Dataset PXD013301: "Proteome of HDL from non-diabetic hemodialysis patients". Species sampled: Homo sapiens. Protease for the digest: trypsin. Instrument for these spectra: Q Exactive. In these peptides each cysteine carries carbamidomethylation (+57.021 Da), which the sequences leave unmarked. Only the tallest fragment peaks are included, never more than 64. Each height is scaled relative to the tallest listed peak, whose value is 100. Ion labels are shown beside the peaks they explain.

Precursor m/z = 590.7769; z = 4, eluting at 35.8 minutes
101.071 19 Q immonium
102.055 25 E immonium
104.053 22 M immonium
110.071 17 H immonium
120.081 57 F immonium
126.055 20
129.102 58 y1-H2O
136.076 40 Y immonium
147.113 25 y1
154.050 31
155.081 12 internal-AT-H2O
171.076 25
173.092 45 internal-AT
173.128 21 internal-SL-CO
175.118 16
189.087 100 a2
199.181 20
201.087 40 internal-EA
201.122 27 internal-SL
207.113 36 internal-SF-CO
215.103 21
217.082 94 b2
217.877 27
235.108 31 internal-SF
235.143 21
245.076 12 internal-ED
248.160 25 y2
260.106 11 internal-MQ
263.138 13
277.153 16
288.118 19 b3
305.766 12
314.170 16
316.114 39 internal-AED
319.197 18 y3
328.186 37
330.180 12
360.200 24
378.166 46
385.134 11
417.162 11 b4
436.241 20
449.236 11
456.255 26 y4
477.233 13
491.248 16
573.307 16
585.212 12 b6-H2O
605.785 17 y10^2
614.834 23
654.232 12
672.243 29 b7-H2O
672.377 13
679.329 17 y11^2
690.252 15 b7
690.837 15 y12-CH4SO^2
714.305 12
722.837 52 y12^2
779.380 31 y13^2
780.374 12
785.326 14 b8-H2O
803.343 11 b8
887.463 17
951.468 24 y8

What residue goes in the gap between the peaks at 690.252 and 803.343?
Between the peaks lies a gap of 113.091, matching leucine or isoleucine (L/I), for which the residue mass is 113.084.

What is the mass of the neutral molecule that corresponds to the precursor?
2359.078 Da, i.e. (m/z − 1.00728) × 4.

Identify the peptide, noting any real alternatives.
SEAEDASLLSFMQGYM[Oxidation]KHATK
Conf.: 95%

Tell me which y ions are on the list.
y1, y2, y3, y4, y8, y10, y11, y12 and y13.